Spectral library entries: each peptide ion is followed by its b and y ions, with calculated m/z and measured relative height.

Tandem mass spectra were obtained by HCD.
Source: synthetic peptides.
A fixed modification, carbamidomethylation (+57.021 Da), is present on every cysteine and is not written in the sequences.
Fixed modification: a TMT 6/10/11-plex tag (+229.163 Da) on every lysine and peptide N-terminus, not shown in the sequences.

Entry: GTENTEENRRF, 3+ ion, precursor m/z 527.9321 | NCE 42
287.192[9] (b1+),296.669[27] (y4++),322.187[10] (y2+),361.191[16] (y5++),
388.239[45] (b2+),517.282[100] (b3+),533.257[12] (y8++),630.805[13] (b9++),
631.325[77] (b4+),648.302[12] (y10++),732.373[21] (b5+),861.415[9] (b6+),
1104.501[8] (b8+)

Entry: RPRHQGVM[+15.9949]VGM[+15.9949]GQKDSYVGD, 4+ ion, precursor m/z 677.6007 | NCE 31
134.045[25] (y1+),191.066[50] (y2+),290.135[33] (y3+),403.228[50] (b8+++),
436.250[17] (b9+++),455.257[75] (b10+++),504.269[58] (b11+++),523.276[17] (b12+++),
530.820[25] (b7++),565.963[17] (b13+++),604.338[58] (b8++),653.872[33] (b9++),
682.383[92] (b10++),685.049[42] (b14+++),723.391[42] (b15+++),752.402[67] (b16+++),
755.900[33] (b11++),784.411[8] (b12++),806.756[100] (b17+++),839.779[17] (b18+++),
1012.515[8] (y7+)

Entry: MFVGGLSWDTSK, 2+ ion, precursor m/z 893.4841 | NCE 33
361.211[78] (b1+),376.276[38] (y1+),463.308[31] (y2+),508.279[84] (b2+),
564.355[100] (y3+),607.348[53] (b3+),664.369[18] (b4+),679.382[26] (y4+),
721.390[28] (b5+),834.474[36] (b6+),921.507[25] (b7+),952.494[51] (y6+),
1065.578[12] (y7+),1122.599[17] (y8+),1179.621[78] (y9+),1222.613[53] (b9+),
1278.689[36] (y10+),1410.693[6] (b11+),1425.758[33] (y11+)

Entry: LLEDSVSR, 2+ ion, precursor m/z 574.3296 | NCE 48
175.119[86] (y1+),262.151[18] (y2+),343.254[65] (b1+),361.219[6] (y3+),
448.251[100] (y4+),456.338[42] (b2+),563.278[17] (y5+),585.381[28] (b3+),
692.321[5] (y6+),700.408[89] (b4+),787.440[25] (b5+),805.405[9] (y7+)

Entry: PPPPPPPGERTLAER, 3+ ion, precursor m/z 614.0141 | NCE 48
175.119[62] (y1+),304.162[2] (y2+),327.223[100] (b1+),373.219[3] (y6++),
375.199[5] (y3+),424.276[11] (b2+),488.283[5] (y4+),514.778[6] (y9++),
563.304[20] (y10++),589.330[12] (y5+),611.831[28] (y11++),660.357[16] (y12++),
708.883[6] (y13++),745.432[3] (y6+),757.410[2] (y14++),874.474[2] (y7+),
1028.548[3] (y9+),1125.601[4] (y10+),1222.654[3] (y11+),1319.707[2] (y12+)

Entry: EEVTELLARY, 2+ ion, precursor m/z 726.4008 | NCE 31
182.081[4] (y1+),338.182[7] (y2+),359.213[33] (b1+),409.219[12] (y3+),
488.255[43] (b2+),522.303[15] (y4+),587.324[26] (b3+),635.388[52] (y5+),
635.864[100] (b9++),688.371[17] (b4+),764.430[7] (y6+),817.414[87] (b5+),
865.478[21] (y7+),930.498[63] (b6+),964.546[25] (y8+),1043.582[25] (b7+),
1093.589[26] (y9+),1114.619[14] (b8+)